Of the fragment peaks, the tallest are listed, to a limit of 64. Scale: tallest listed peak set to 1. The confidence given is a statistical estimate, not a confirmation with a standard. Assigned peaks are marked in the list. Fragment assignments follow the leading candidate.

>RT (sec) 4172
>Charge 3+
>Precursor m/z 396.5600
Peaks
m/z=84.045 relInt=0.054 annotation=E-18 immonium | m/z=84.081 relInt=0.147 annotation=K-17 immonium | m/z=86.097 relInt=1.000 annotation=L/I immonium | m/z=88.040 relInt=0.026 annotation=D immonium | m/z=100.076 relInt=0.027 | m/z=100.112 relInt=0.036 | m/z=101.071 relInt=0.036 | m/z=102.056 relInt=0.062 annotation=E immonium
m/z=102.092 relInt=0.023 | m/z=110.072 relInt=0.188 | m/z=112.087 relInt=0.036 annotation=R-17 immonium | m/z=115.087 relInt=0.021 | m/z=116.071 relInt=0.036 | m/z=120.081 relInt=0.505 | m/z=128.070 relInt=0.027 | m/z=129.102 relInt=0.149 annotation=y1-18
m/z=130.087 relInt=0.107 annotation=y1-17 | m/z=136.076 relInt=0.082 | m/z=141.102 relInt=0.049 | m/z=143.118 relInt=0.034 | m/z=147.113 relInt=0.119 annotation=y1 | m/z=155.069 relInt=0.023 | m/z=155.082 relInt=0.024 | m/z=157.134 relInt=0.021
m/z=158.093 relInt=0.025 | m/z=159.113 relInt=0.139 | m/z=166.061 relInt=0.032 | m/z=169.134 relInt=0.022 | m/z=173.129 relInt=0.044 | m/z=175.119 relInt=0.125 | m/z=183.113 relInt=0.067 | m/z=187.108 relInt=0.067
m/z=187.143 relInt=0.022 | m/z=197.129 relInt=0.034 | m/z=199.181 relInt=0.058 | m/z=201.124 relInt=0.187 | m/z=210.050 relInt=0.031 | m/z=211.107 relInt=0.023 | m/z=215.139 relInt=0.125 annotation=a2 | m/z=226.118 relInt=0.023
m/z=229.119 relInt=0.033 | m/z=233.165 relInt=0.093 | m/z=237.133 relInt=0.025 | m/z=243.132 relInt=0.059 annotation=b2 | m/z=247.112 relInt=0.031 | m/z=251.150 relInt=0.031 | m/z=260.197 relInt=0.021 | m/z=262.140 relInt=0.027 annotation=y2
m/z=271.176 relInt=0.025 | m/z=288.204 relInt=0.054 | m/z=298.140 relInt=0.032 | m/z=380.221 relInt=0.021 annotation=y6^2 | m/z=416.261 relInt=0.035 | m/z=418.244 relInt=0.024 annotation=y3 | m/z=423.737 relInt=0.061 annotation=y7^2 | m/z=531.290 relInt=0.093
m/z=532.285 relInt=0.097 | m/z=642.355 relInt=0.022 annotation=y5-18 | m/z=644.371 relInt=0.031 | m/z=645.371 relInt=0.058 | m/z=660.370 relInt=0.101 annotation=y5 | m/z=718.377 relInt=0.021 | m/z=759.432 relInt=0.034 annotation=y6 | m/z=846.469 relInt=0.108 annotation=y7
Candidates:
1) IEVSVELRDK	99%
PTMs: none; Formula: C51H90N14O18; Precursor mass error: +2.0 ppm; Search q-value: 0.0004; Protein's organism: Caenorhabditis elegans; Measured neutral mass: 1186.658 Da; Order not shown by the fragments: I1-E2, E6-L7

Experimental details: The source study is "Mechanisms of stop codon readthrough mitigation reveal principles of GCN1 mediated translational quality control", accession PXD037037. Species in the dataset: Caenorhabditis elegans and Homo sapiens. Enzyme: trypsin. Spectra were recorded on Q Exactive HF using HCD fragmentation.